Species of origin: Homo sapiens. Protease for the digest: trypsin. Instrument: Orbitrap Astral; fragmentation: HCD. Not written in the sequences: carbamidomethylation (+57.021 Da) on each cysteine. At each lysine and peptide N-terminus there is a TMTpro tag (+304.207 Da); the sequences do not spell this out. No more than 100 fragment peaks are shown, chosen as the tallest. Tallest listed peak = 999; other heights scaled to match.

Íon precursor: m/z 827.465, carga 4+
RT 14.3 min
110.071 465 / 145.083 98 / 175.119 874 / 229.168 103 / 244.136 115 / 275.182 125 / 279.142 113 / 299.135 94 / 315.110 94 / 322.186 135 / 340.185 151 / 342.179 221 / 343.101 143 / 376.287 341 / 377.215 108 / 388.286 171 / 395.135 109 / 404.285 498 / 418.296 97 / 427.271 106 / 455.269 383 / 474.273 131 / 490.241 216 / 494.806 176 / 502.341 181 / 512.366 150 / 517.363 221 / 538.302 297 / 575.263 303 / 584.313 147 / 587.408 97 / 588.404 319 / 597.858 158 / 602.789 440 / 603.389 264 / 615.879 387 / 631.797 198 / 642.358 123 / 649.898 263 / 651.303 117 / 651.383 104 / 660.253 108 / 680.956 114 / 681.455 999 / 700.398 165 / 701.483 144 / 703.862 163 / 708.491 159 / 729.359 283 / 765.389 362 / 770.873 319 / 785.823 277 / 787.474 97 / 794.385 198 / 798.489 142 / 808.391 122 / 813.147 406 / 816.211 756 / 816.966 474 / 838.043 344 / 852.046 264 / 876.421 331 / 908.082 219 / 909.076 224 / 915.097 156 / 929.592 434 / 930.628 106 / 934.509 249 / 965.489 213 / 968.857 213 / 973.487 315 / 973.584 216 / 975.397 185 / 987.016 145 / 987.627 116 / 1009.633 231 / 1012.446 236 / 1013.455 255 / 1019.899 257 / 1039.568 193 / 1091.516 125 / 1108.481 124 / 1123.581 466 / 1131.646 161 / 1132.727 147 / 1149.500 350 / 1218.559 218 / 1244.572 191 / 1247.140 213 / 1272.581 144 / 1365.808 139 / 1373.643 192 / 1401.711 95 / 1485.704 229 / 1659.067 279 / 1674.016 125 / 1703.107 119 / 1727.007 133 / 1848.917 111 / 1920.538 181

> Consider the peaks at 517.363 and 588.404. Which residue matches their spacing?
Gap: 71.041 | Match: alanine (A) | Residue mass: 71.037

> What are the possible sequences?
#1 VLALLDKPPFLTQLHSCFQTVDR [99%]

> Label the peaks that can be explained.
110.071	immonium H
175.119	y1
342.179	int. PPF
376.287	a1
395.135	int. SCF
404.285	b1
517.363	b2
575.263	y9^2+
588.404	b3
631.797	y10^2+
681.455	b7^2+
700.398	int. PFLTQL
701.483	b4
765.389	y6
794.385	y13-NH3^2+
852.046	b10^2+
876.421	y14^2+
929.592	b6
973.487	y16^2+
1012.446	y8
1013.455	y8 13C
1149.500	y9
1244.572	y10-H2O
1247.140	y18^2+
1373.643	y11-NH3
1703.107	b10
1848.917	y15

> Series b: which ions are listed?
b1, b2, b3, b4, b6, b7 and b10.

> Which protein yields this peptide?
Protein kinase C alpha type (PRKCA, P17252), residues 390 to 412.